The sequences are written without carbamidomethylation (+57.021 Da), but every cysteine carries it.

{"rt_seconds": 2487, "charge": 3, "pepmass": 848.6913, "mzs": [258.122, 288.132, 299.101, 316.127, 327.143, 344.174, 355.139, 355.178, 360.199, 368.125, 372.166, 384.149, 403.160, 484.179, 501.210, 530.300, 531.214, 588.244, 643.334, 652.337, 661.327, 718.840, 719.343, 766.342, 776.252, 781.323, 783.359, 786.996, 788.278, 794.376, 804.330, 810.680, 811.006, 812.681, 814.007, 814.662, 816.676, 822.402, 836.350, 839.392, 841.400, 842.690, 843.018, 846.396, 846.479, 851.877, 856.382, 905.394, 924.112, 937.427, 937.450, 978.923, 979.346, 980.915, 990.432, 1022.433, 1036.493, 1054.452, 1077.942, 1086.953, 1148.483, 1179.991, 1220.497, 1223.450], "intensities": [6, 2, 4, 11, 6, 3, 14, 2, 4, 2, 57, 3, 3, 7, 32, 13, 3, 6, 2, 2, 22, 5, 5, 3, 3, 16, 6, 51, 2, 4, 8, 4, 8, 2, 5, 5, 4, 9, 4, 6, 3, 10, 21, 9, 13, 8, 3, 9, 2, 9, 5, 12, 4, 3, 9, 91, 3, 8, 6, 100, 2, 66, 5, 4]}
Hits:
* NAWESM[Oxidation]DEEDERVDEYGLGQR (0.99)
Modifications: oxidation on M6
Chemical formula: C104H154N30O43S
Theoretical neutral mass: 2543.0507 Da
Error: +0.5 ppm
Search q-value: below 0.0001
Species: Arabidopsis thaliana
Measured neutral mass: 2543.052 Da
Annotation:
- internal-AW, 258.12
- internal-WE-CO, 288.13
- internal-WE, 316.13
- a(3), 344.17
- b(3)-NH3, 355.14
- y(3), 360.20
- b(3), 372.17
- internal-WES, 403.16
- b(4)-NH3, 484.18
- b(4), 501.21
- y(5), 530.30
- b(5), 588.24
- y(11) 2+, 661.33
- y(12) 2+, 718.84
- y(12) 2+ 13C, 719.34
- y(13) 2+, 783.36
- y(19) 3+, 787.00
- b(13) 2+, 804.33
- y(20) 3+, 810.68
- y(7), 822.40
- precursor-H2O 3+, 842.69
- precursor-NH3 3+, 843.02
- y(15) 2+, 905.39
- y(8), 937.43
- y(16) 2+, 978.92
- b(8), 979.35
- y(17)-CH4SO 2+, 990.43
- y(17) 2+, 1022.43
- y(9), 1036.49
- y(18)-H2O 2+, 1077.94
- y(18) 2+, 1086.95
- y(19) 2+, 1179.99

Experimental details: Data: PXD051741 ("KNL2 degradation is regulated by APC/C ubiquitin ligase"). The sample material stems from Arabidopsis thaliana. Sample conditions: extract: IgG bead affinity purification, in-gel tryptic digest. Protein digestion was performed with trypsin. Data acquired on maXis.